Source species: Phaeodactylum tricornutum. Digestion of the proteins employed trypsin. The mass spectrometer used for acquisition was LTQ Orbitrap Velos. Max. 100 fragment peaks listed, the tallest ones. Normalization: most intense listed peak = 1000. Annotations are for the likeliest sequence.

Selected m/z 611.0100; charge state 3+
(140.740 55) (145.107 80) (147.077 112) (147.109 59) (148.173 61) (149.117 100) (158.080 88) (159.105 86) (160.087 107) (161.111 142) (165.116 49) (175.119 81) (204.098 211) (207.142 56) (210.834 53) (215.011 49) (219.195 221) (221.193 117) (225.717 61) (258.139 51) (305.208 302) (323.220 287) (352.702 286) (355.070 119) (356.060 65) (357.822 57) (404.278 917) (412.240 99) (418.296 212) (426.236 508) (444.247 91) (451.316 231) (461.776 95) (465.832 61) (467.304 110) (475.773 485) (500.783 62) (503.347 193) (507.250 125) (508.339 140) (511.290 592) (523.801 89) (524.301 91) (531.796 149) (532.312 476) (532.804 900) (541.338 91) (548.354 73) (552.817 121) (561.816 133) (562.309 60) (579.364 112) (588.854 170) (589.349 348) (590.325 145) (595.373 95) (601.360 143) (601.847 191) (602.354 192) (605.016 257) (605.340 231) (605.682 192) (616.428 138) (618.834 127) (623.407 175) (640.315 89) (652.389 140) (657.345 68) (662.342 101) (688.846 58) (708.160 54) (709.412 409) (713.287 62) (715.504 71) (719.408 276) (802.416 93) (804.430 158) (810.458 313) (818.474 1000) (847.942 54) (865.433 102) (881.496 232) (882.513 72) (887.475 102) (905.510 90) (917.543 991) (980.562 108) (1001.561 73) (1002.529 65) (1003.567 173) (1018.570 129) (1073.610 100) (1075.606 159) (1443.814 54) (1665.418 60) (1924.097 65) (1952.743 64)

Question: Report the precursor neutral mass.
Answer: The m/z less the proton mass (1.00728), all multiplied by 3, is 1830.008 Da.

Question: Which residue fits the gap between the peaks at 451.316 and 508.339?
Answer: The spacing comes out at 57.023. That corresponds to glycine (G), residue mass 57.021.

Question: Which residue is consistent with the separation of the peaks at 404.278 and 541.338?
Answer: The residue matching the gap of 137.060 is histidine (H), residue mass 137.059.

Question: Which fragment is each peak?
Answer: {"y1 +K[iTRAQ8plex]": 451.316, "y2 +G": 508.339, "y3 +S": 595.373, "y4 +G": 652.389, "y5 +G": 709.412, "y6 +T": 810.458, "y7 +A": 881.496, "y8 +V": 980.562, "b1 +[iTRAQ8plex]-V": 404.278, "b2 +H": 541.338, "b3++ +Y": 352.702, "b4++ +F": 426.236, "b5++ +V": 475.773, "b6++ +A": 511.290, "b7++ +T": 561.816, "b8++ +G": 590.325, "b9++ +G": 618.834, "b6-H2O": 1003.567, "prec-H2O+++": 605.016, "prec-NH3+++": 605.340}

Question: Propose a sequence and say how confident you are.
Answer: [iTRAQ8plex]-VHYFVATGGSGK[iTRAQ8plex]
Probability correct: 99%
Next best: none close

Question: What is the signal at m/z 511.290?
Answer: The ion b6++ accounts for m/z 511.290: the first 6 residues (VHYFVA), charge 2+.

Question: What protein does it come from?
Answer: UDENN domain-containing protein (PHATR_44023, B5Y541), residues 124 to 135.

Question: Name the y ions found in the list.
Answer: y1, y2, y3, y4, y5, y6, y7 and y8.